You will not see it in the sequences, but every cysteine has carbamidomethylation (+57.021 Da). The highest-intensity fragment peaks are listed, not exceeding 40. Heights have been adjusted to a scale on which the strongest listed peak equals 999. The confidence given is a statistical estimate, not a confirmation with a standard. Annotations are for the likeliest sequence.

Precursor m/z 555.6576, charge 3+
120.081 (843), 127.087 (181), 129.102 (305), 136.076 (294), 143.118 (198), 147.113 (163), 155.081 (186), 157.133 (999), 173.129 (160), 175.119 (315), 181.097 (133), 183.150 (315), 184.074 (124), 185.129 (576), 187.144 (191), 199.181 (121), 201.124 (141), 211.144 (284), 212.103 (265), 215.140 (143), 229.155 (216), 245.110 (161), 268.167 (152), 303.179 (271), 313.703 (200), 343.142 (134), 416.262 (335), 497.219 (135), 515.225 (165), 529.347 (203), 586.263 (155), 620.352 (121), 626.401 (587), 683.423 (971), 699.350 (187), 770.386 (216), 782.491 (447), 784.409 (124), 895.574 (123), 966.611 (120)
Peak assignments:
m/z 157.133: a2
m/z 683.423: y7
m/z 626.401: y6
m/z 185.129: b2
m/z 782.491: y8
m/z 416.262: y4
m/z 175.119: y1
m/z 183.150: internal PL-28
m/z 211.144: internal PL
m/z 303.179: y3
m/z 212.103: internal PN
m/z 770.386: b8
m/z 529.347: y5
m/z 313.703: y6^2
m/z 699.350: b7
m/z 155.081: internal GP
m/z 127.087: internal GP-28
m/z 515.225: internal PNMTA
m/z 268.167: internal GPL
m/z 343.142: internal PNM
m/z 895.574: y9
m/z 966.611: y10
Peptide: AIAPNMTAIVGPLIGAR 99%
Precursor mass error: +4.0 ppm
Matched intensity: 66%
Bonds covered: 10 of 16
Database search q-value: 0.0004
Observed mass: 1663.951 Da
Stretches of unproven order: A1-I2, A3-T7, G15-A16

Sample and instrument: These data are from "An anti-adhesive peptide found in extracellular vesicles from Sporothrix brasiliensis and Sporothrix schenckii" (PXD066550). The sample was prepared from Sporothrix sp. For digestion, trypsin was used. Instrument = Orbitrap Exploris 480; fragmentation = HCD.